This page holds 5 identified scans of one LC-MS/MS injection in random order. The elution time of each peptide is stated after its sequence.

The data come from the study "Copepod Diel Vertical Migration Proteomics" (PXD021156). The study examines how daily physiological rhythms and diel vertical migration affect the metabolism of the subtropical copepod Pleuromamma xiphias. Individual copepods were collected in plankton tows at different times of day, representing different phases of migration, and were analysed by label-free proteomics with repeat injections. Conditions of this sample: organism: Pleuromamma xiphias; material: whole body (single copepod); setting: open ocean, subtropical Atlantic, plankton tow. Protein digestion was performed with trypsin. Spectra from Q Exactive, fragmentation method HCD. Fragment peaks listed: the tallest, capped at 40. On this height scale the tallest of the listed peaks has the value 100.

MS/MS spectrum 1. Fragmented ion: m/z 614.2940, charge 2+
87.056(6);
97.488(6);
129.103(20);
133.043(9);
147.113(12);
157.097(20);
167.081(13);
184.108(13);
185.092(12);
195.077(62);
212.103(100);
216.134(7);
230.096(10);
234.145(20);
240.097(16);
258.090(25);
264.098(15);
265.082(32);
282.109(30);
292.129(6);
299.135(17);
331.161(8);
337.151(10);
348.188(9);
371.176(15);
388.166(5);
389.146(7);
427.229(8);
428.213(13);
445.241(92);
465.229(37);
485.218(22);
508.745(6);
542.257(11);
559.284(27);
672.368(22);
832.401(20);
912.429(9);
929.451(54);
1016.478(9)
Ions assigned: 87.056 a1; 129.103 y1-H2O; 133.043 C(cam) immonium; 147.113 y1; 157.097 internal PS-CO; 167.081 internal PS-H2O; 184.108 a2; 185.092 internal PS; 195.077 b2-NH3; 212.103 b2; 216.134 y2-H2O; 230.096 internal PC[+57.0215]-CO; 234.145 y2; 258.090 internal PC[+57.0215]; 282.109 b3-NH3; 299.135 b3; 331.161 y3-NH3; 348.188 y3; 371.176 internal PC[+57.0215]L; 388.166 internal C[+57.0215]LN; 427.229 y4-H2O; 428.213 y4-NH3; 445.241 y4; 465.229 y8 2+; 485.218 internal PC[+57.0215]LN; 508.745 y9 2+; 542.257 y5-NH3; 559.284 y5; 672.368 y6; 832.401 y7; 912.429 y8-NH3; 929.451 y8; 1016.478 y9
Plausible peptides: {"NPSPC[+57.0215]LNPNSK": "very strong, 99%"}
RT (min): 41.6

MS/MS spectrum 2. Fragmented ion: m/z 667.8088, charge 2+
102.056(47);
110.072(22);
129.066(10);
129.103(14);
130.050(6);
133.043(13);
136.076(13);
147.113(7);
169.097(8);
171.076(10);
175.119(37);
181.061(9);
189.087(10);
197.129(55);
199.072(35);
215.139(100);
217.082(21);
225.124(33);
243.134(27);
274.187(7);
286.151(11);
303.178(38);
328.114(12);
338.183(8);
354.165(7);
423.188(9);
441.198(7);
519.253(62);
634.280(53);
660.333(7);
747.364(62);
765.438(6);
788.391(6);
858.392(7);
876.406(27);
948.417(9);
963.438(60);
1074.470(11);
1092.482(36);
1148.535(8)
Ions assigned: 102.056 a1; 175.119 y1; 189.087 internal ES-CO; 199.072 internal ES-H2O; 215.139 a2; 217.082 internal ES; 225.124 b2-H2O; 243.134 b2; 286.151 y2-NH3; 303.178 y2; 354.165 b3-H2O; 441.198 b4-H2O; 519.253 y4; 634.280 y5; 747.364 y6; 858.392 y7-H2O; 876.406 y7; 963.438 y8; 1074.470 y9-H2O; 1092.482 y9
Plausible peptides: {"ELESELDSEQR": "very strong, 99%"}
RT (min): 52.7

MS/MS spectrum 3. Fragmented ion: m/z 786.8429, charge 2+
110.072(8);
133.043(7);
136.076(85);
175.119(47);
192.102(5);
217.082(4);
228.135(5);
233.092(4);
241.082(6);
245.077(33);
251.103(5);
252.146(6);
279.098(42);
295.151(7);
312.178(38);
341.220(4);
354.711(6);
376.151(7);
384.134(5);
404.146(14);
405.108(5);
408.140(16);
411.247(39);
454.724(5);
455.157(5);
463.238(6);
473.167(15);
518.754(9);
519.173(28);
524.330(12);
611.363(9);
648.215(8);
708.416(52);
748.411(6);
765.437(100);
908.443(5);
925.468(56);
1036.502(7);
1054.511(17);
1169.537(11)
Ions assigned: 110.072 H immonium; 133.043 C(cam) immonium; 136.076 Y immonium; 175.119 y1; 217.082 internal DE-CO; 241.082 b2; 245.077 internal DE; 251.103 internal YD-CO; 279.098 internal YD; 295.151 y2-NH3; 312.178 y2; 354.711 y6 2+; 376.151 a3; 404.146 b3; 405.108 internal DEC[+57.0215]; 408.140 internal EYD; 411.247 y3; 454.724 y8-NH3 2+; 463.238 y8 2+; 518.754 y9-H2O 2+; 519.173 b4; 524.330 y4; 611.363 y5; 648.215 b5; 708.416 y6; 748.411 y7-NH3; 765.437 y7; 908.443 y8-NH3; 925.468 y8; 1036.502 y9-H2O; 1054.511 y9; 1169.537 y10
Plausible peptides: {"[-17.0265]-QEYDEC[+57.0215]GPSIVHR": "very strong, 99%"}
RT (min): 61.5

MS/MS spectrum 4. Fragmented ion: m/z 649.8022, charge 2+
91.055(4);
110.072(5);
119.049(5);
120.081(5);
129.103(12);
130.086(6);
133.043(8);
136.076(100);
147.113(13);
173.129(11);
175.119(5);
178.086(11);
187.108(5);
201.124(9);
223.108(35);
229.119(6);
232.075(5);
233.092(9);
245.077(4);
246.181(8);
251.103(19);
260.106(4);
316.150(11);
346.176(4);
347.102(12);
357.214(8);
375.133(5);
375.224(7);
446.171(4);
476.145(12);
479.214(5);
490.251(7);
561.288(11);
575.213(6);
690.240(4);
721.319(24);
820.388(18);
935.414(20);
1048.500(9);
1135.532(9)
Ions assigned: 129.103 y1-H2O; 130.086 y1-NH3; 133.043 C(cam) immonium; 136.076 Y immonium; 147.113 y1; 173.129 internal SL-CO; 201.124 internal SL; 223.108 a2; 229.119 internal LD; 232.075 internal C[+57.0215]A; 233.092 b2-H2O; 245.077 internal DE; 246.181 y2; 251.103 b2; 260.106 internal VC[+57.0215]; 316.150 internal SLD; 346.176 b3-H2O; 347.102 internal C[+57.0215]AD; 357.214 y3-H2O; 375.133 internal DVC[+57.0215]; 375.224 y3; 446.171 internal DVC[+57.0215]A; 476.145 internal C[+57.0215]ADE; 479.214 b4; 490.251 y4; 561.288 y5; 721.319 y6; 820.388 y7; 935.414 y8; 1048.500 y9; 1135.532 y10
Plausible peptides: {"YSLDVC[+57.0215]ADEVK": "very strong, 99%"}
RT (min): 67.6

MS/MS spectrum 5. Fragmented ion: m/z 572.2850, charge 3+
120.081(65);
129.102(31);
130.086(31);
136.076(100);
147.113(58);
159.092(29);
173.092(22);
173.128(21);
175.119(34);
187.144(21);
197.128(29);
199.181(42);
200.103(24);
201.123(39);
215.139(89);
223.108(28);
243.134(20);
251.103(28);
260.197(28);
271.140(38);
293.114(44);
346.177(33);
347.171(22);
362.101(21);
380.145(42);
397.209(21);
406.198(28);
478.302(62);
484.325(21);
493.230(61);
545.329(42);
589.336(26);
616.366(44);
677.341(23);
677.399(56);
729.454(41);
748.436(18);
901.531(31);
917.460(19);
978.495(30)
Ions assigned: 120.081 F immonium; 129.102 y1-H2O; 130.086 y1-NH3; 136.076 Y immonium; 147.113 y1; 173.128 a2; 200.103 internal AQ; 201.123 b2; 215.139 internal EI-CO; 223.108 internal SY-CO; 243.134 internal EI; 251.103 internal SY; 260.197 y2; 271.140 internal AAQ; 293.114 internal YE; 346.177 b3-H2O; 347.171 internal QAF; 362.101 internal MDD; 380.145 internal SYE; 406.198 internal YEI; 478.302 y4; 493.230 b4; 589.336 y5-NH3; 677.399 y6; 748.436 y7; 978.495 y9
Plausible peptides: {"LSYEIMDDAAQAFLK": "very strong, 99%"}
RT (min): 105.8